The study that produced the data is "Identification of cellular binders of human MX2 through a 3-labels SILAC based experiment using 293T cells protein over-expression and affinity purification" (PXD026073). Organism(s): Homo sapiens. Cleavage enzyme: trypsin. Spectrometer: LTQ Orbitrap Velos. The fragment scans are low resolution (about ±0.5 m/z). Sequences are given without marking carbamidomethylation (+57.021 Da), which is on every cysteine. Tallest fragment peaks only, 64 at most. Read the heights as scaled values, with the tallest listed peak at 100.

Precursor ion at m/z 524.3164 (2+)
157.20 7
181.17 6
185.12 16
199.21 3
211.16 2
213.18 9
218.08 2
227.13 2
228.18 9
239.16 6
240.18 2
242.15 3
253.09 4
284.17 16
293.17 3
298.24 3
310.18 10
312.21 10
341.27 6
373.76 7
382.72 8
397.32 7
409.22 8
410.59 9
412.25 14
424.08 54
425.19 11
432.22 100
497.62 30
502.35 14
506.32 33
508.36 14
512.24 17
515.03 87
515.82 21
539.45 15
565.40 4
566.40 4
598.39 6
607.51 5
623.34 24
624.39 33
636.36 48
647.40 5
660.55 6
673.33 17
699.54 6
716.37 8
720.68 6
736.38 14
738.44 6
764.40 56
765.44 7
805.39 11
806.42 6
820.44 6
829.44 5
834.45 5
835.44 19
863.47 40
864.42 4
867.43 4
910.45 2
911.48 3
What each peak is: y1 = 181.17, y2 = 310.18, y3 = 424.08, y5 = 636.36, y6 = 764.40, y6 2+ = 382.72, y7 = 863.47, y7 2+ = 432.22, b2 = 185.12, b3 = 284.17, b4 = 412.25, b6 = 624.39, b7 = 738.44, b8 = 867.43, y2-NH3 = 293.17, b5-NH3 = 508.36, a2 = 157.20, parent-H2O 2+ = 515.03, y3 isotope = 425.19, y6 isotope = 765.44, y7 isotope = 864.42
Best candidate: AIVQLVNER[+6.0201] - confident, 99%
PTMs: a heavy SILAC label on R9 | Monoisotopic mass: 1046.6180 Da | Mass error: +0.3 ppm | Intensity explained: 59% | Bonds covered: 6 of 8 | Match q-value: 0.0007 | Protein's organism: Homo sapiens | Observed mass: 1046.618 Da | Order not fixed by the main ion series: A1-I2, L5-V6